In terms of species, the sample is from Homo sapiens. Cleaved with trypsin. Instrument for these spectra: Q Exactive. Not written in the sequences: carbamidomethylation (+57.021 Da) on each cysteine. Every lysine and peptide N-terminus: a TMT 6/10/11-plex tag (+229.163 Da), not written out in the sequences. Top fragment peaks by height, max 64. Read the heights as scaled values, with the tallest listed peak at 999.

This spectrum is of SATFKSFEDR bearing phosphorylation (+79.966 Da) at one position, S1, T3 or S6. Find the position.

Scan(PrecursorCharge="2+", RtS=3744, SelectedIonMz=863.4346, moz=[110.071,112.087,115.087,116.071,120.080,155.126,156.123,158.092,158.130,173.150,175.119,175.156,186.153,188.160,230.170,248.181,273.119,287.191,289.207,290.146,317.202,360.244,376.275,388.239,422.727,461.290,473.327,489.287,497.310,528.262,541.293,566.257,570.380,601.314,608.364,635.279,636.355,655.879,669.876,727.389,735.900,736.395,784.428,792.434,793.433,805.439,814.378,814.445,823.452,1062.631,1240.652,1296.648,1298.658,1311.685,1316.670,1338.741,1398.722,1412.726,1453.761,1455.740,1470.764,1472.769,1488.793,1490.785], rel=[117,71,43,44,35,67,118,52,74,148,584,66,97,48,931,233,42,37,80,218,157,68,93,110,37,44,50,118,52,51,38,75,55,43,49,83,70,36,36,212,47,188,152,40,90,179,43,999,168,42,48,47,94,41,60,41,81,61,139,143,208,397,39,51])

The signal assigned to b3+ at 489.287, b5++ at 497.310 and b4+ at 636.355 is compatible with S6 and not with T3. Compatible with b1+ at 317.202, b2+ at 388.239 and b3+ at 489.287: S6. Not compatible: S1. The residue carrying it is S6: SATFKS(ph)FEDR.

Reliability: 99%
Annotation: 814.445 (precursor-H3PO4++); 230.170 (cleaved tag); 175.119 (y1+); 290.146 (y2+); 727.389 (b9-H3PO4++); 317.202 (b1+); 1453.761 (b9-H3PO4+); 489.287 (b3+); 388.239 (b2+); 635.279 (y5-H3PO4+); 289.207 (a1+); 566.257 (y4+); 112.087 (R-NH3 immonium); 636.355 (b4+); 360.244 (a2+); 497.310 (b5++); 158.092 (y1-NH3+); 608.364 (a4+); 1240.652 (y8-H3PO4+); 461.290 (a3+); 273.119 (y2-NH3+); 1062.631 (b6-H3PO4+); 1311.685 (y9-H3PO4+); 1338.741 (b8-H3PO4+); 669.876 (b8-H3PO4++); 120.080 (F immonium)